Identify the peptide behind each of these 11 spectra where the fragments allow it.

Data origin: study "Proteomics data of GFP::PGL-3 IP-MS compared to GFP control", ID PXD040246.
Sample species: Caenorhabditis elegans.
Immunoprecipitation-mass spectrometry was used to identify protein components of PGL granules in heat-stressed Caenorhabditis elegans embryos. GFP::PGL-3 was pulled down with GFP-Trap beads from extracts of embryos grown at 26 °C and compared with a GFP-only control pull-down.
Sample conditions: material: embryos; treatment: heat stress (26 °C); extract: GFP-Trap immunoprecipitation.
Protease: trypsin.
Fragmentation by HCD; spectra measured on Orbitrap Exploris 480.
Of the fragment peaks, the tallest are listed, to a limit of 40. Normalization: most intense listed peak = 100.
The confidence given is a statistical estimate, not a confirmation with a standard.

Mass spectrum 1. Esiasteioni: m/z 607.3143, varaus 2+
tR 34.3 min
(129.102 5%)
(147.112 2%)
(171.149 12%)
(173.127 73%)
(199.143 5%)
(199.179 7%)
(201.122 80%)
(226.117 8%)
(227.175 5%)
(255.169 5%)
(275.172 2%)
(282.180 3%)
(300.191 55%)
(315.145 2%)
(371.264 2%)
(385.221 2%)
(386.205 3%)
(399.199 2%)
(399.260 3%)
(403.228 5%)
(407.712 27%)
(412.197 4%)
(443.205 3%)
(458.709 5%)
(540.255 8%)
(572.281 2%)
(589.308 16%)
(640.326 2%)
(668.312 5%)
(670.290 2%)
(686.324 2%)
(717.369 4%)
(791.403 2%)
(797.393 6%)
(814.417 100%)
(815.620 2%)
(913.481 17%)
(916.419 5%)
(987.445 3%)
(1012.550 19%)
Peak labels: y_1-18 = 129.10 | y_1 = 147.11 | a_2 = 199.18 | b_2 = 227.18 | y_8^2 = 458.71 | y_8 = 916.42 | y_9 = 987.45
Possible identities: {"LIAPADGWENK": "90%"}
Molecular formula: C55H84N14O17 | Precursor mass error: +0.1 ppm | Residues the ladder does not order: P4-N10

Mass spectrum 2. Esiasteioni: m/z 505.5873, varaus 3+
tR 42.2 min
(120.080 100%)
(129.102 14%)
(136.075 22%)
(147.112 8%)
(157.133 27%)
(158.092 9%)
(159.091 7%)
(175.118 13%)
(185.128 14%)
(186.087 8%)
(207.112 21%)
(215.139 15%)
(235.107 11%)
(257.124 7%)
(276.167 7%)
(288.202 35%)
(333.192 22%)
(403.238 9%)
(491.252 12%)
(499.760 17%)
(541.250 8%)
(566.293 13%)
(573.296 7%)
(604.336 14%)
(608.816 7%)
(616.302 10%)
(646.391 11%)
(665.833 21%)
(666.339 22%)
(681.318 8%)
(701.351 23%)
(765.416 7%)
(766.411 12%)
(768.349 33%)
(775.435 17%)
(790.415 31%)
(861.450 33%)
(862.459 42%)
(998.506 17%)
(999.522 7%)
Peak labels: immonium Y = 136.08 | y_1-17 = 158.09 | y_1 = 175.12 | y_2 = 288.20 | y_4 = 566.29 | b_5-18 = 616.30 | y_5 = 681.32 | y_6 = 768.35
Possible identities: {"QLYQTLSDYDIR": "90%"}
Molecular formula: C67H103N17O23 | Precursor mass error: -0.8 ppm | Residues the ladder does not order: Q1-L6, Y9-D10

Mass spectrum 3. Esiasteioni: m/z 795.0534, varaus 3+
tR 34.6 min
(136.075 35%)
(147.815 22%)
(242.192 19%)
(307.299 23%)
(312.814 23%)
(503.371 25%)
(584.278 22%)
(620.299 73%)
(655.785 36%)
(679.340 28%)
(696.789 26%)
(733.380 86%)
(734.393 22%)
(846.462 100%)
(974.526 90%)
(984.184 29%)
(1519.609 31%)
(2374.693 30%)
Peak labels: y_6 = 620.30 | b_11^2 = 655.79 | b_12-17^2 = 696.79 | y_7 = 733.38 | y_8 = 846.46 | y_9 = 974.53
Possible identities: {"QNQTC[+57.0215]HAQLDNVQLIEASSAR": "90%"}
Molecular formula: C96H159N33O36S | Precursor mass error: +1.6 ppm | Residues the ladder does not order: Q1-N11, E16-R21

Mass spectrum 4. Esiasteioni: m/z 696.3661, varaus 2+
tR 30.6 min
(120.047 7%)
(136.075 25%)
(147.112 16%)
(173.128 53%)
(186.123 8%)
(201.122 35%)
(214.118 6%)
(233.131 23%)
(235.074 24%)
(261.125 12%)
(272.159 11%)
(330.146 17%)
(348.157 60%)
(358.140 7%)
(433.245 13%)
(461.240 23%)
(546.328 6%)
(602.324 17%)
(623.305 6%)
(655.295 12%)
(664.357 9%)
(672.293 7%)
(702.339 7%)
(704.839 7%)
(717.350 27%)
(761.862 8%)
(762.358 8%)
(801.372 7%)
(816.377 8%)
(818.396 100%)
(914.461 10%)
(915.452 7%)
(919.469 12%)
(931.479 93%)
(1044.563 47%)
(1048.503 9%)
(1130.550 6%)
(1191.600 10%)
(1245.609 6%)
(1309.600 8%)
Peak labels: y_1 = 147.11 | a_2 = 173.13 | b_2 = 201.12 | M[+15.9949]I-28 internal = 233.13 | SM[+15.9949] internal = 235.07 | M[+15.9949]I internal = 261.13 | b_3-18 = 330.15 | b_3 = 348.16 | a_4 = 433.25 | b_4 = 461.24 | y_5 = 602.32 | precursor-64^2 = 664.36 | y_6 = 717.35 | y_7-17 = 801.37 | y_7 = 818.40 | y_8-17 = 914.46 | y_8 = 931.48 | y_9 = 1044.56 | y_10 = 1191.60 | b_11 = 1245.61
Possible identities: {"LSM[+15.9949]ILTDNNNIK": "99%"}
Molecular formula: C58H102N16O21S | Precursor mass error: +3.6 ppm | Residues the ladder does not order: L1-S2, N8-I11

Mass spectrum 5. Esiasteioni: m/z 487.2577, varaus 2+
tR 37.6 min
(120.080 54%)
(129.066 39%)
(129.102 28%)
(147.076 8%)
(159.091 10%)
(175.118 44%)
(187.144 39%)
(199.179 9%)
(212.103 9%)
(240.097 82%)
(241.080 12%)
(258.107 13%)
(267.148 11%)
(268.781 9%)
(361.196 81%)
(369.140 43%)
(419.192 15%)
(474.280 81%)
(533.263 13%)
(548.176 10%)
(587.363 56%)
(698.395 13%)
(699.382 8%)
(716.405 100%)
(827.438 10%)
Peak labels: immonium W = 159.09 | y_1 = 175.12 | b_2-18 = 240.10 | b_2-17 = 241.08 | b_2 = 258.11 | y_2 = 361.20 | b_3-18 = 369.14 | y_3 = 474.28 | y_4 = 587.36 | y_5-18 = 698.40 | y_5-17 = 699.38 | y_5 = 716.41 | y_6-17 = 827.44
Possible identities: {"EQELLWR": "99%"}
Molecular formula: C44H68N12O13 | Precursor mass error: -2.1 ppm | Residues the ladder does not order: E1-Q2

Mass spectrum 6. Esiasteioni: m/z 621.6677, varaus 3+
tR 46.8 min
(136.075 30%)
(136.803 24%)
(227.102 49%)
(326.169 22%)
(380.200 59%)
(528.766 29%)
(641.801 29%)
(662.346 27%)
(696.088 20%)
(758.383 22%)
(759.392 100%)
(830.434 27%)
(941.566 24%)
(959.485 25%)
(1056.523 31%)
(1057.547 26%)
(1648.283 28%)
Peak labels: PE internal = 227.10 | b_3 = 326.17 | y_7^2 = 380.20 | y_10^2 = 528.77 | y_6 = 662.35 | y_7 = 759.39 | y_8 = 830.43 | y_9 = 959.49 | y_10 = 1056.52
Possible identities: {"LPDVPATLPEAPSGELTR": "90%"}
Molecular formula: C82H135N21O28 | Precursor mass error: +1.5 ppm | Residues the ladder does not order: L1-D3, V4-L8, S13-R18

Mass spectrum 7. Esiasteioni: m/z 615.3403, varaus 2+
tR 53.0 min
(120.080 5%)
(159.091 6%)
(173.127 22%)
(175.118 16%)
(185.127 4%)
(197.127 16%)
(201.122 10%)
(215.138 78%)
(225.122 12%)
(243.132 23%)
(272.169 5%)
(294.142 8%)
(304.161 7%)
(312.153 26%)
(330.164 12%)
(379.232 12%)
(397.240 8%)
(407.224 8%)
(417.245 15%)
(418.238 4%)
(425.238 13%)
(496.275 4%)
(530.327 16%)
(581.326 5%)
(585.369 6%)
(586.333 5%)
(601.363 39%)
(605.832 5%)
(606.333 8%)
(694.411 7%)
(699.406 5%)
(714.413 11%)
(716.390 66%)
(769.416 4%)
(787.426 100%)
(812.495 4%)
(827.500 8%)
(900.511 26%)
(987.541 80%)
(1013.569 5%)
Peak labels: LS-28 internal = 173.13 | y_1 = 175.12 | LA internal = 185.13 | LS internal = 201.12 | a_2 = 215.14 | b_2-18 = 225.12 | b_2 = 243.13 | y_2 = 304.16 | b_3-18 = 312.15 | b_3 = 330.16 | y_3 = 417.25 | b_4-18 = 425.24 | b_5-18 = 496.28 | y_4 = 530.33 | y_5 = 601.36 | precursor-18^2 = 606.33 | y_6 = 716.39 | y_7-18 = 769.42 | y_7 = 787.43 | y_8 = 900.51 | y_9 = 987.54
Possible identities: {"ELSLADAILER": "99%"}
Molecular formula: C53H92N14O19 | Precursor mass error: -0.2 ppm | Residues the ladder does not order: E1-L2

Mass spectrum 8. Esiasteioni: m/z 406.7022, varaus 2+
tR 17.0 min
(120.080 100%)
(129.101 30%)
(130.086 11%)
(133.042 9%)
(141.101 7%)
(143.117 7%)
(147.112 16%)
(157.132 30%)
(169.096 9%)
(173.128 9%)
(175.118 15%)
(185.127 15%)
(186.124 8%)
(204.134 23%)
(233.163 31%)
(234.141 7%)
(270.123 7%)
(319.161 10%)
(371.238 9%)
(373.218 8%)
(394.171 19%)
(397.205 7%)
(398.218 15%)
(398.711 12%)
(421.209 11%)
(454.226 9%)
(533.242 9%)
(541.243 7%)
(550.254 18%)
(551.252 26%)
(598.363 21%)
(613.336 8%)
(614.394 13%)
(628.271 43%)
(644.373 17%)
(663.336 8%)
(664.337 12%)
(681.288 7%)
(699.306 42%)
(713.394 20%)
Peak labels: immonium F = 120.08 | y_1-18 = 129.10 | y_1-17 = 130.09 | immonium C(cam) = 133.04 | y_1 = 147.11 | a_2 = 157.13 | b_2 = 185.13 | y_2 = 234.14 | y_3 = 394.17 | y_4 = 541.24 | y_5 = 628.27 | y_6-18 = 681.29 | y_6 = 699.31
Possible identities: {"IASFC[+57.0215]SK": "70%", "LASFC[+57.0215]SK": "30%"}

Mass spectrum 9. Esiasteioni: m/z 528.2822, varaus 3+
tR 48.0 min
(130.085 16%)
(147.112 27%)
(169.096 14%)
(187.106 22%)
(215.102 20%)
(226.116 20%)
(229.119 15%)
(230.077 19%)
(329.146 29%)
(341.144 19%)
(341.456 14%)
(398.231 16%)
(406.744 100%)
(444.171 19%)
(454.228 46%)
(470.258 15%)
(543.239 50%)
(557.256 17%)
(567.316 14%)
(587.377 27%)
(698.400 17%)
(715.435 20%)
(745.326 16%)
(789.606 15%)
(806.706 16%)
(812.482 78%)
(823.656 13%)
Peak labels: y_1-17 = 130.09 | y_1 = 147.11 | a_2 = 187.11 | b_2 = 215.10 | PQ internal = 226.12 | DL internal = 229.12 | ND internal = 230.08 | DVN internal = 329.15 | DPQ internal = 341.14 | y_7-17^2 = 398.23 | y_7^2 = 406.74 | DVND internal = 444.17 | LDPQ internal = 454.23 | QDII internal = 470.26 | b_5 = 543.24 | y_5 = 587.38 | y_6-17 = 698.40 | y_6 = 715.44 | y_7 = 812.48
Possible identities: {"VDVNDLDPQDIIVK": "90%"}
Molecular formula: C69H115N17O25 | Precursor mass error: -0.1 ppm | Residues the ladder does not order: V1-D2, V3-D5, L6-D7, D10-V13

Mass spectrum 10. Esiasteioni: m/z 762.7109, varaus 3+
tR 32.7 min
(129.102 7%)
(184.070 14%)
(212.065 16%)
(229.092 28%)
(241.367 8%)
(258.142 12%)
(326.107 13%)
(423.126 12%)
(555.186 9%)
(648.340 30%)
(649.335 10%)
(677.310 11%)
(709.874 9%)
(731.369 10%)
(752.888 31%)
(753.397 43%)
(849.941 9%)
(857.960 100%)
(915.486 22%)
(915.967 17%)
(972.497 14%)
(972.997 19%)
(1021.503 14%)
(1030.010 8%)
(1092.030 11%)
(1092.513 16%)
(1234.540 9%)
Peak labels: y_1-18 = 129.10 | b_2-17 = 212.07 | b_2 = 229.09 | y_2-17 = 258.14 | b_3-17 = 326.11 | y_6-18 = 649.34 | y_13^2 = 752.89 | y_13^2 iso1 = 753.40 | y_15^2 = 857.96 | y_16^2 = 915.49 | y_17^2 = 972.50 | y_17^2 iso1 = 973.00
Possible identities: {"NNNNDPISQQRPQLSFGTQK": "90%"}
Molecular formula: C95H152N32O34 | Precursor mass error: -1.7 ppm | Residues the ladder does not order: P6-I7, S8-K20

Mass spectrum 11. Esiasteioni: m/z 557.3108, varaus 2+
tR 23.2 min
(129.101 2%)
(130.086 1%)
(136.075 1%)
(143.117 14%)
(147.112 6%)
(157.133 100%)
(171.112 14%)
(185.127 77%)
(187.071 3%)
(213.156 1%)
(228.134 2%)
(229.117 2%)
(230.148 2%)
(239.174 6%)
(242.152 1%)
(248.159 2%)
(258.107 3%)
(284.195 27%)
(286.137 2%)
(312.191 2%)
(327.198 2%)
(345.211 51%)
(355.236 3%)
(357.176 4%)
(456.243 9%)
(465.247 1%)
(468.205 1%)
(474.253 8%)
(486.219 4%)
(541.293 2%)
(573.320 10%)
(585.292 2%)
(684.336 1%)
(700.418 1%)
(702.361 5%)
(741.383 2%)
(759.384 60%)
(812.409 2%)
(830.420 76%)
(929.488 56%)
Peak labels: y_1-18 = 129.10 | y_1-17 = 130.09 | VA-28 internal = 143.12 | y_1 = 147.11 | a_2 = 157.13 | VA internal = 171.11 | b_2 = 185.13 | GE internal = 187.07 | IV internal = 213.16 | VAG internal = 228.13 | EV internal = 229.12 | y_2-18 = 230.15 | y_2 = 248.16 | AGE internal = 258.11 | b_3 = 284.20 | GEV internal = 286.14 | y_3-18 = 327.20 | y_3 = 345.21 | b_4 = 355.24 | VAGE internal = 357.18 | y_4-18 = 456.24 | y_9^2 = 465.25 | y_4 = 474.25 | b_6 = 541.29 | y_5 = 573.32 | y_6 = 702.36 | y_7 = 759.38 | y_8-18 = 812.41 | y_8 = 830.42 | y_9 = 929.49
Possible identities: {"AIVAGEVEPTK": "99%"}
Molecular formula: C49H84N12O17 | Precursor mass error: -0.6 ppm | Residues the ladder does not order: A1-I2